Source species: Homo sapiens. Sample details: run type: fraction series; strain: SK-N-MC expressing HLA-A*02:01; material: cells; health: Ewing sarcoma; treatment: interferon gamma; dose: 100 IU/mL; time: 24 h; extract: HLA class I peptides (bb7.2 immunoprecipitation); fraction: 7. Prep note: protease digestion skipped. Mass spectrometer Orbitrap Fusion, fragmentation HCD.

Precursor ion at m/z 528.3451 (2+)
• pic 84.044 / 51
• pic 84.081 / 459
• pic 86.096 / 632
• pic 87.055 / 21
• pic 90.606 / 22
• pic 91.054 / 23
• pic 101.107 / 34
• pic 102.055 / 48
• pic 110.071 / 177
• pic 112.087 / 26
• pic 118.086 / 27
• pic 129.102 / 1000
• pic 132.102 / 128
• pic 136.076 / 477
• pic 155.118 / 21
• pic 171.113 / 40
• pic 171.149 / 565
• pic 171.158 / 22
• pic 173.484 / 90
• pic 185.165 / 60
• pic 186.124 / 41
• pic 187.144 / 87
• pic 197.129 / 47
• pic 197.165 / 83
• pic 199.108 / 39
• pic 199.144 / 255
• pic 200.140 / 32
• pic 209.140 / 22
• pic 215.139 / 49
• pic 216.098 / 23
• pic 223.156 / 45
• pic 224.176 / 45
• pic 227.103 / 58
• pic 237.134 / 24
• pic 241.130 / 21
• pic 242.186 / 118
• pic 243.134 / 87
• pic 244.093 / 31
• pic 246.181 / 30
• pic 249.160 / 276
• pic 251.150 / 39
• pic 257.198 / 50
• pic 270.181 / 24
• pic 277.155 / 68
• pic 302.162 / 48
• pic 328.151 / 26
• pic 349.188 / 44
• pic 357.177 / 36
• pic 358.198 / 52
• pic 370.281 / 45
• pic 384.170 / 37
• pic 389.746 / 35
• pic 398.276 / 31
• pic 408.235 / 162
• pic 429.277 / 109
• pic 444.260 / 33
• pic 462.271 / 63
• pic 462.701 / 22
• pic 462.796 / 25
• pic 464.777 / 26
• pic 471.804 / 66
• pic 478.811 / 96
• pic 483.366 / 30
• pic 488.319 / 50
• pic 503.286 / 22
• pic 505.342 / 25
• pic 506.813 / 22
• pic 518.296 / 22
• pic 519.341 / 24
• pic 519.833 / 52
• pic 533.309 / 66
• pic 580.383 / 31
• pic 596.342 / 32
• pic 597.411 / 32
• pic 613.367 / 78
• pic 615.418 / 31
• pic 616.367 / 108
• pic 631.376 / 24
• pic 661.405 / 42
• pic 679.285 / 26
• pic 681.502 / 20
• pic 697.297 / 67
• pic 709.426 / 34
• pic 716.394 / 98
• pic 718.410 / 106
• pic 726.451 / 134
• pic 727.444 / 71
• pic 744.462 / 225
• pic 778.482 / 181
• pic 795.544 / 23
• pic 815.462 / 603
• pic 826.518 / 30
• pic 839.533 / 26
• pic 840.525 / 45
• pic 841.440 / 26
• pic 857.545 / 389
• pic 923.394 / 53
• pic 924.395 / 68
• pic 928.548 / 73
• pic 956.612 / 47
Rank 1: VVIKKLNEI (confidence 99%)
Chemical formula: C49H90N12O13
Monoisotopic mass: 1054.6750 Da
Error: +0.6 ppm
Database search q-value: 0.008
Order taken from the database: K5-L6
Matched peaks: 84.044 [immonium E-H2O], 84.081 [immonium K-NH3], 86.096 [immonium L/I], 87.055 [immonium N], 101.107 [immonium K], 102.055 [immonium E], 132.102 [y1], 171.149 [a2], 199.144 [b2], 243.134 [y2-H2O], 357.177 [y3-H2O], 370.281 [internal IKK], 398.276 [b7(2+)], 429.277 [y7(2+)], 462.796 [b8(2+)], 478.811 [y8(2+)], 483.366 [internal IKKL], 519.341 [prec-H2O(2+)], 519.833 [prec-NH3(2+)], 616.367 [y5], 681.502 [b6], 726.451 [y6-H2O], 744.462 [y6], 795.544 [b7], 839.533 [y7-H2O], 840.525 [y7-NH3], 857.545 [y7], 956.612 [y8]
Further peaks fit a co-eluting peptide: HVM(ox)PDTPEI/2 at m/z 527.75, with 237.134 [b2], 358.198 [y3], 384.170 [b3], 697.297 [b6], 923.394 [b8]